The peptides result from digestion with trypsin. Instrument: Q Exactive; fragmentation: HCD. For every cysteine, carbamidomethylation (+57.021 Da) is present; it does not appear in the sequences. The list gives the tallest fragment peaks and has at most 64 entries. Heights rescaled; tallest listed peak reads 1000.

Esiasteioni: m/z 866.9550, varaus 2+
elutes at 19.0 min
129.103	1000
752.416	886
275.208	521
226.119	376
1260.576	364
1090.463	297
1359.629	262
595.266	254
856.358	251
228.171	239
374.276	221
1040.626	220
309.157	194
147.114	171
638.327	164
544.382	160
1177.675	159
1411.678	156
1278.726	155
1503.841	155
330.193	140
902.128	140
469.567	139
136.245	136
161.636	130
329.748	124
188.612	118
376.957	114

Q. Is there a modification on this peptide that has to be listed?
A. No modifications to list.

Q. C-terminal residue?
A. The residue is lysine (K).

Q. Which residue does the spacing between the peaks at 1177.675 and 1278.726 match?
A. Gap of 101.051 observed, consistent with residue mass 101.048 for threonine (T).

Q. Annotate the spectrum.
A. 147.114 is y1 +K, 275.208 is y2 +K, 374.276 is y3 +V, 544.382 is y5 +AV, 1040.626 is y9, 1177.675 is y10 +H, 1278.726 is y11 +T, 1503.841 is y13 +PQ, 752.416 is y13(2+), 856.358 is b7, 1090.463 is b9 +YA, 595.266 is b10(2+) +V, 1260.576 is b11 +A, 1359.629 is b12 +V, 129.103 is y1-H2O, 226.119 is int(PQ), 228.171 is int(VK)

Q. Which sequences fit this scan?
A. DNPQTHYYAVAVVKK
Est. probability: 99%

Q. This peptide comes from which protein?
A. Serotransferrin (TF, Q29443, Bos taurus), residues 107 to 121.

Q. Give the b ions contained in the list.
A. b7, b9, b10, b11 and b12.

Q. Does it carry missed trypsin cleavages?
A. 1 missed, following K14.

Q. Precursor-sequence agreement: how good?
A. +0.6 ppm, based on a calculated m/z of 866.9545.